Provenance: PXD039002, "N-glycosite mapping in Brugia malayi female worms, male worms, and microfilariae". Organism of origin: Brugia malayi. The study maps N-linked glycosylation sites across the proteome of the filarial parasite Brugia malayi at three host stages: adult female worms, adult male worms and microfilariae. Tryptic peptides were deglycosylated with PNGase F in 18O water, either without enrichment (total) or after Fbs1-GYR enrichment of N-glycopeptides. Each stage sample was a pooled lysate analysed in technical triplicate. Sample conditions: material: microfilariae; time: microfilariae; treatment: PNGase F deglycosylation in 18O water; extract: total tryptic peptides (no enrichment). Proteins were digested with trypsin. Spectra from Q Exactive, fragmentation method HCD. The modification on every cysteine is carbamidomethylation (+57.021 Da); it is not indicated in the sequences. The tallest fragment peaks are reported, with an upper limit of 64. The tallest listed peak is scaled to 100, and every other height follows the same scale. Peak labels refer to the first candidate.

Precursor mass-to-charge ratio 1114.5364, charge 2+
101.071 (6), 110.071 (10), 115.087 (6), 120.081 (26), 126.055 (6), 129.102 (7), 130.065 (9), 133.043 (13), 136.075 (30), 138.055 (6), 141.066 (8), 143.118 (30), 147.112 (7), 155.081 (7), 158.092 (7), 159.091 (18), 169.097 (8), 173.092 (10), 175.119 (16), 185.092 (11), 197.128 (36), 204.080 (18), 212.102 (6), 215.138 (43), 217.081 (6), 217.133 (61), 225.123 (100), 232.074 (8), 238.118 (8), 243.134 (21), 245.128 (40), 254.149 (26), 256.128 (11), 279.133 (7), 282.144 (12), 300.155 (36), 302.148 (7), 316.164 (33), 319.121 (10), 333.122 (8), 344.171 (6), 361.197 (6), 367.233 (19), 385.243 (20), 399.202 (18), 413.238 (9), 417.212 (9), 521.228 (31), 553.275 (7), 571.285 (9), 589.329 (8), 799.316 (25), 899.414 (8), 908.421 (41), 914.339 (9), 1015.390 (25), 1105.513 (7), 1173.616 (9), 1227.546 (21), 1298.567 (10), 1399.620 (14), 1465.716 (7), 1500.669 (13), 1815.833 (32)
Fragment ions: 175.119 is y1 +R, 361.197 is y2 +W, 521.228 is y3 +C, 799.316 is y5 +YD, 914.339 is y6 +D, 1015.390 is y7 +T, 1227.546 is y9 +IV, 1298.567 is y10 +A, 1399.620 is y11 +T, 1500.669 is y12 +T, 1815.833 is y15 +PFA, 908.421 is y15^2, 243.134 is b2 +EL, 300.155 is b3 +G, 413.238 is b4 +I, 158.092 is y1-17, 344.171 is y2-17, 899.414 is y15-18^2, 225.123 is b2-18, 282.144 is b3-18, 215.138 is a2, 385.243 is a4, 155.081 is int(AT-18), 173.092 is int(AT), 217.081 is int(TD), 217.133 is int(PF-28), 245.128 is int(PF), 316.164 is int(PFA), 417.212 is int(PFAT), 120.081 is immonium F, 133.043 is immonium C(cam), 136.075 is immonium Y, 159.091 is immonium W
Putative IDs: {"ELGIPFATTAIVTDYDCWR": 0.99}
Error: -1.7 ppm
Explained intensity: 69%
Cleavages seen: 13 of 18
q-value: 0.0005
Measured neutral mass: 2227.058 Da